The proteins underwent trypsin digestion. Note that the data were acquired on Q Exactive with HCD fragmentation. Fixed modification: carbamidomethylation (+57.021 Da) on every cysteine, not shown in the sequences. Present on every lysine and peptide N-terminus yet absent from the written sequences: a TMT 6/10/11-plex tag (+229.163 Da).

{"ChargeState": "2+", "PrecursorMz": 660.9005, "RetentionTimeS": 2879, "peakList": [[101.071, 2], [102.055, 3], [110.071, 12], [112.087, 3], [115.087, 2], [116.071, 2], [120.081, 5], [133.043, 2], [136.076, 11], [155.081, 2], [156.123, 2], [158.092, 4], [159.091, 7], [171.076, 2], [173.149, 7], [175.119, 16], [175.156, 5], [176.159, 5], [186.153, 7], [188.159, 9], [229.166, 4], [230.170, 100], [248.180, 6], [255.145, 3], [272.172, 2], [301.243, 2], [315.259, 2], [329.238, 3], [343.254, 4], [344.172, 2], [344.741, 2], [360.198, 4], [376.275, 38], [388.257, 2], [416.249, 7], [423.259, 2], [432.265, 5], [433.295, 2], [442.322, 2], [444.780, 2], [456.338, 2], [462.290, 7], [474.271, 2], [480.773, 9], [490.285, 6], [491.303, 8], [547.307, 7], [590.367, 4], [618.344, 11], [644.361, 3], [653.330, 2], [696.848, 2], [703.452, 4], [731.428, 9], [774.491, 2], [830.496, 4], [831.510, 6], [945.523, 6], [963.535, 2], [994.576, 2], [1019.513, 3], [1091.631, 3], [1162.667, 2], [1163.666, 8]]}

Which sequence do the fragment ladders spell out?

Given a precursor m/z of 660.9005 and a charge of 2+, the neutral mass equals 1319.786 Da.

For the y series, read from the C-terminus and start from water plus a proton (19.018):
y1 376.275: +357.257 = K(+229.16)
y2 491.303: +115.028 = D
y3 590.367: +99.064 = V
y4 703.452: +113.085 = L/I
y5 774.491: +71.039 = A
y6 831.510: +57.019 = G
y7 994.576: +163.066 = Y
What remains between the final y ion and the whole peptide (MH+)? 326.22 = P with the terminal +229.16

b ladder as read from the N-terminus, with a proton (1.007) as the base:
b2 490.285: +489.278 = a gap (could be L/I + M(+15.99), or P + Y, after taking off the terminal +229.16, in either order)
b3 547.307: +57.022 = G
b4 618.344: +71.037 = A
b5 731.428: +113.084 = L/I
b6 830.496: +99.068 = V
b7 945.523: +115.027 = D
(MH+ - H2O) less the final b ion: 357.26 = K(+229.16)

Peptide match PYGALVDK; calc. mass 1319.785 Da. Note that the steps do not separate L from I.

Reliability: confident
Fragment assignments: [(136.076, "imm(Y)"), (230.170, "cleaved tag"), (376.275, "y1+"), (462.290, "a2+"), (474.271, "y2-NH3+"), (490.285, "b2+"), (491.303, "y2+"), (547.307, "b3+"), (590.367, "y3+"), (618.344, "b4+"), (703.452, "y4+"), (731.428, "b5+"), (774.491, "y5+"), (830.496, "b6+"), (831.510, "y6+"), (945.523, "b7+"), (994.576, "y7+")]